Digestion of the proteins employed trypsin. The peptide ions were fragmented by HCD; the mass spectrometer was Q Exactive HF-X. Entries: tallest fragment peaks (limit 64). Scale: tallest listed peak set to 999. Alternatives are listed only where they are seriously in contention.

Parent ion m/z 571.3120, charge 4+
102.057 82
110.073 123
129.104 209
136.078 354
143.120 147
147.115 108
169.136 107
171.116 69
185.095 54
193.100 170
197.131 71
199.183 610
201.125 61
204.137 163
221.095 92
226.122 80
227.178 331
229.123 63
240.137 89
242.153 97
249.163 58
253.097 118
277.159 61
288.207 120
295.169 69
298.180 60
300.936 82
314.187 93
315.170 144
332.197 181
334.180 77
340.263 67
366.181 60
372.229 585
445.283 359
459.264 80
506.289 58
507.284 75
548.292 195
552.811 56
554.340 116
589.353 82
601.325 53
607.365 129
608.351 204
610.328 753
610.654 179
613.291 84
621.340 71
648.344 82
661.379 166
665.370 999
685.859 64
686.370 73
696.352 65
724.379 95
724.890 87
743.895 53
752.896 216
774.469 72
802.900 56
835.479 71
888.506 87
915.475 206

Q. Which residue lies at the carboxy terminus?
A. Residue: lysine (K).

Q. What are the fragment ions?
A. imm E at 102.057, imm H at 110.073, y1-H2O at 129.104, imm Y at 136.078, internal-GL-CO at 143.120, y1 at 147.115, internal-PV-CO at 169.136, internal-GL at 171.116, internal-GY-CO at 193.100, internal-PV at 197.131, internal-VT at 201.125, y2 at 204.137, internal-GY at 221.095, internal-DI at 229.123, internal-LQ at 242.153, internal-YL-CO at 249.163, b2 at 253.097, internal-YL at 277.159, internal-PVT at 298.180, y3-H2O at 314.187, y3-NH3 at 315.170, y3 at 332.197, internal-LGY at 334.180, b3 at 366.181, y4 at 445.283, b10++ at 552.811, b5-H2O at 589.353, b11-H2O++ at 601.325, b5 at 607.365, y5 at 608.351, b11++ at 610.328, internal-PVTEAD at 613.291, y6-NH3 at 648.344, y6 at 665.370, b13++ at 724.379, b14-H2O++ at 743.895, b14++ at 752.896, y8 at 835.479

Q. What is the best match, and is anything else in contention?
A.
1) HDIKIPVTEADLDGLGYLQGK (near certain)
Probable second peptide in the scan: ILLLPKDENDDKNIIMEIR (4+), giving b2 at 227.178, y2 at 288.207, b3 at 340.263, y4 at 548.292, y5 at 661.379, y6 at 774.469, y7 at 888.506